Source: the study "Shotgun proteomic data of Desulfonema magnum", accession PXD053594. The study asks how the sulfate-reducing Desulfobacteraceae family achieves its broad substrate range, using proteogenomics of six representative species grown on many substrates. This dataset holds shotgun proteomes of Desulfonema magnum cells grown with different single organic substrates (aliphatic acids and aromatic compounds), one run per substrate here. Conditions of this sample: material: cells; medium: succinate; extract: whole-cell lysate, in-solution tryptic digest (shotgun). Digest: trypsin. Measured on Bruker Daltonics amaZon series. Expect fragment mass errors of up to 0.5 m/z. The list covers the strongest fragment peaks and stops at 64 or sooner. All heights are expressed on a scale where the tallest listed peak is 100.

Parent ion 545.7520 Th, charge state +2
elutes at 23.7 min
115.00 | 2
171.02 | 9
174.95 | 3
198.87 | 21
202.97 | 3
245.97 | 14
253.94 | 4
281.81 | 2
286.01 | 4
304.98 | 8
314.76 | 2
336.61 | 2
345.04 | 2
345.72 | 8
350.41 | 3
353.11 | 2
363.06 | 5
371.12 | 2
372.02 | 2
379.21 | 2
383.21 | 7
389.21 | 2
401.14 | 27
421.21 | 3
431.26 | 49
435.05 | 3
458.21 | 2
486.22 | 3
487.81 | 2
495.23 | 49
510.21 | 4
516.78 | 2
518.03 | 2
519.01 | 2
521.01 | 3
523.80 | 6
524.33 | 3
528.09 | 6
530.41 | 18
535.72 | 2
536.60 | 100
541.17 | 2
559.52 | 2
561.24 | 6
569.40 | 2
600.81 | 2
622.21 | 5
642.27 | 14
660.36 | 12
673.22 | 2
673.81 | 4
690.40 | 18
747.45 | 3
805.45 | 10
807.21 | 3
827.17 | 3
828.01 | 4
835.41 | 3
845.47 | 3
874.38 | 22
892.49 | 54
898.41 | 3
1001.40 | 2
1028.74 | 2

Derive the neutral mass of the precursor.
M = (m/z − 1.00728) × 2 = 1089.489 Da.

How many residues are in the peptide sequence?
It has 10 residues.

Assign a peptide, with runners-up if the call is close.
TPSDC(cam)VGQAR, probability 99%

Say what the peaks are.
y2 245.97, y4 431.26, y5 530.41, y6 690.40, y6(2+) 345.72, y7 805.45, y8 892.49, y9(2+) 495.23, b2 198.87, b4 401.14, b5 561.24, b6 660.36, b8 845.47, y8-H2O 874.38, b4-H2O 383.21, b6-H2O 642.27, b9-H2O 898.41, a2 171.02, parent-H2O(2+) 536.60

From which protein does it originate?
Sulfite reductase, dissimilatory-type, subunit alpha (dsrA, A0A975GRQ8), residues 173 to 182.

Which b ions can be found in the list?
b2, b4, b5, b6 and b8.

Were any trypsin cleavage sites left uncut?
No site was missed.